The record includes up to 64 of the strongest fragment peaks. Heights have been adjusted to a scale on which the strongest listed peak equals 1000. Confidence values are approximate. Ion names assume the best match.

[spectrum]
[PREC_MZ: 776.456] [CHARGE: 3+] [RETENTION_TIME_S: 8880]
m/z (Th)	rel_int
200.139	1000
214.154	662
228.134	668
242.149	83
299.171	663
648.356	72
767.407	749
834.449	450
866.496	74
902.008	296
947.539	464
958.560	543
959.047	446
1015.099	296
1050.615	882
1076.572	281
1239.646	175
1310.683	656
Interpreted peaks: {"866.496": "y15^2", "902.008": "y16^2", "958.560": "y17^2", "1015.099": "y18^2", "1050.615": "y19^2", "228.134": "b2", "299.171": "b3", "947.539": "b9", "200.139": "a2"}
Suggested sequence: NIAIIAHVDHGKTTLVDKLLR, probability 90%
Modified residues: none | Elemental formula: C104H179N31O29 | Theoretical neutral mass: 2326.3485 Da | Explained intensity: 58% | Bonds covered: 6 of 20 | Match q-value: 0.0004 | Protein: Large ribosomal subunit assembly factor BipA (typA, Q88CY5) | Position in protein: 7-27 | Species: Pseudomonas putida | Measured neutral mass: 2326.346 Da | Order not shown by the fragments: N1-I2, H7-D9, H10-R21

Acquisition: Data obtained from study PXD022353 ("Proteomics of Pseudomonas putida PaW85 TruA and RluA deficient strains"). The sample was prepared from Pseudomonas putida KT2440. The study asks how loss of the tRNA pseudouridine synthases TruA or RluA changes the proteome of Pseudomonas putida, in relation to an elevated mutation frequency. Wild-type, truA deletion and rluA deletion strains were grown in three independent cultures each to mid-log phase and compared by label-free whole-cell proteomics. Sample conditions: strain: PaW85 (KT2440 isogenic); material: whole cells; genotype: wild type; medium: M9 glucose + casamino acids; time: mid-log phase. Proteolytic enzyme: trypsin. Measurements were performed with LTQ Orbitrap XL as the instrument.